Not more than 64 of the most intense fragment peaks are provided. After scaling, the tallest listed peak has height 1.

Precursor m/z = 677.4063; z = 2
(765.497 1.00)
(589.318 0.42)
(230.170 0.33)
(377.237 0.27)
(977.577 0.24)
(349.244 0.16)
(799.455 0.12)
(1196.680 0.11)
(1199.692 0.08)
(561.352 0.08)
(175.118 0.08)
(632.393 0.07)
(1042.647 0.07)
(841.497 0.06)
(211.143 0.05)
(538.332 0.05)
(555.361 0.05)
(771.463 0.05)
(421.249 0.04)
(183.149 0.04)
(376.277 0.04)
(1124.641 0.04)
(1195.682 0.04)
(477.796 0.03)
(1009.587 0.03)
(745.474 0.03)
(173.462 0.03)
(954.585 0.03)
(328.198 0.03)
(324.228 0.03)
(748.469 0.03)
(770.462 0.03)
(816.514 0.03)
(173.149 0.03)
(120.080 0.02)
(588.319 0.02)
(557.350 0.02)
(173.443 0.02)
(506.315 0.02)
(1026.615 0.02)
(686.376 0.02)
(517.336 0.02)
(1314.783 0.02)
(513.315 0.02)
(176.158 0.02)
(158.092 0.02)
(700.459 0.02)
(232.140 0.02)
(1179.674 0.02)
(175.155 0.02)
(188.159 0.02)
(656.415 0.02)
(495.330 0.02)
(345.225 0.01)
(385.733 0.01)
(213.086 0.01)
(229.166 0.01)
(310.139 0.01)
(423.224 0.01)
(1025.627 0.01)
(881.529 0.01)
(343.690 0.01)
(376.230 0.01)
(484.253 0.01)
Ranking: {"(+229.16)-FPDPLPILGR": "99%"}
Calculated mass: 1352.8019 Da; Error: -2.9 ppm; Explained intensity: 72%; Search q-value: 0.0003; Order not fixed by the main ion series: P2-D3, P6-I7
Peak assignments: imm F (120.080), y1-17 (158.092), y1 (175.118), int. PL-28 (183.149), int. PL (211.143), int. PD (213.086), intact tag (230.170), y2 (232.140), int. PDP (310.139), int. LPI (324.228), y3-17 (328.198), y3 (345.225), a1 (349.244), b1 (377.237), int. PDPL (423.224), y5-17 (538.332), y5 (555.361), b3 (589.318), b4 (686.376), y7-17 (748.469), y7 (765.497), a5 (771.463), b5 (799.455), y9 (977.577), b7 (1009.587)

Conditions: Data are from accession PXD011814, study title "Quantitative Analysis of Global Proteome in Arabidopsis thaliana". The sample was obtained from Arabidopsis thaliana. Sample conditions: material: seedling. Protein digestion was performed with trypsin. The peptide ions were fragmented by HCD; the mass spectrometer was Q Exactive.